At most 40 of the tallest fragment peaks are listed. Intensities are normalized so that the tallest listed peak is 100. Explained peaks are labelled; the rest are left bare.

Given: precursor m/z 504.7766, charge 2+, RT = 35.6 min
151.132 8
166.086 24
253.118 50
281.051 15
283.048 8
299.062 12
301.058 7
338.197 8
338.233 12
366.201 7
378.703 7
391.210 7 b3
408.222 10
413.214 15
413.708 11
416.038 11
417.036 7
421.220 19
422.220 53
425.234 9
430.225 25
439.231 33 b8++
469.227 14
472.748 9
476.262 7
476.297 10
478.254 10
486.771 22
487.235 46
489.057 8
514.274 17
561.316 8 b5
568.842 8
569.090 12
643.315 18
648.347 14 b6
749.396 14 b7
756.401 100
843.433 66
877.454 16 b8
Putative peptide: ARYLGSTQL (probable, 95%); else LQRYSTQI (outside chance, 5%)
The evidence is split between these peptides.
Modified residues: none | Formula: C44H73N13O14 | Calculated mass: 1007.5400 Da | Matched intensity: 12% | Cleavages seen: 5 of 8 | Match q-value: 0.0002 | Precursor neutral mass: 1007.539 Da | Order not fixed by the main ion series: A1-Y3, L4-G5
Likely interfering peptide: GRTAQELSF/2 at m/z 504.76, with 166.086 [y1] | 253.118 [y2] | 366.201 [y3] | 514.274 [b5] | 643.315 [b6] | 756.401 [b7] | 843.433 [b8]

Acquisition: In terms of species, the sample is from Homo sapiens. Recorded for this sample: material: CD34-enriched hematopoietic progenitor cells from mobilized blood; clinical group: benign (no hematological malignancy); extract: HLA class I peptides (W6/32 immunoaffinity); method: nano-LC-MS/MS, Orbitrap Fusion Lumos, CID, positive. Protease digestion: not performed. Fragmentation type: CID.